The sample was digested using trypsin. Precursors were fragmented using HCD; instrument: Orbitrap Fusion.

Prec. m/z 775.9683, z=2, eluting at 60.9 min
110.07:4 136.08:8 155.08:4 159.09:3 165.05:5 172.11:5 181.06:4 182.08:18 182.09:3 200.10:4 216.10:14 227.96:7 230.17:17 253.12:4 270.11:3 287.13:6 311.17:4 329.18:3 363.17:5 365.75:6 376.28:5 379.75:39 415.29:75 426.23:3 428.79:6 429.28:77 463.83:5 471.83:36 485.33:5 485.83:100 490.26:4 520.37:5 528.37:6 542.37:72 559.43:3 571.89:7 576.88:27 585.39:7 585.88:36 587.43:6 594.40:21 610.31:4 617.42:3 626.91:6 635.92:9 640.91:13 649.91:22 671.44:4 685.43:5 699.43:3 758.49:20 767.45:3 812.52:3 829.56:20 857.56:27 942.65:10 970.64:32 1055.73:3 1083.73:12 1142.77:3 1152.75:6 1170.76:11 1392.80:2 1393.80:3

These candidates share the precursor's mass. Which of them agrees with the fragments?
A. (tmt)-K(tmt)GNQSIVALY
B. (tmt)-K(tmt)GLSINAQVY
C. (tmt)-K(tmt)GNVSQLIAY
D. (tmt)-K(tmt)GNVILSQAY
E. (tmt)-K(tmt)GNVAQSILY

D.

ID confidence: 99%
Fragment matches: b(5)^2 485.83, b(6)^2 542.37, b(7)^2 585.88, b(5) 970.64, b(7)-H2O^2 576.88, b(4) 857.56, b(8)^2 649.91, b(3) 758.49, a(4) 829.56, y(1) 182.08, whole tag 230.17, internal-SQ 216.10, b(8)-H2O^2 640.91, b(6) 1083.73, b(7) 1170.76, a(5) 942.65, imm(Y) 136.08, b(7)-H2O 1152.75, b(1) 587.43, internal-SQA 287.13, internal-QA-CO 172.11, y(3)-H2O 363.17, b(9)^2 685.43, internal-QA 200.10, internal-LSQ-H2O 311.17, y(2) 253.12, a(7) 1142.77, internal-LSQ 329.18, a(6) 1055.73, a(1) 559.43, prec-NH3^2 767.45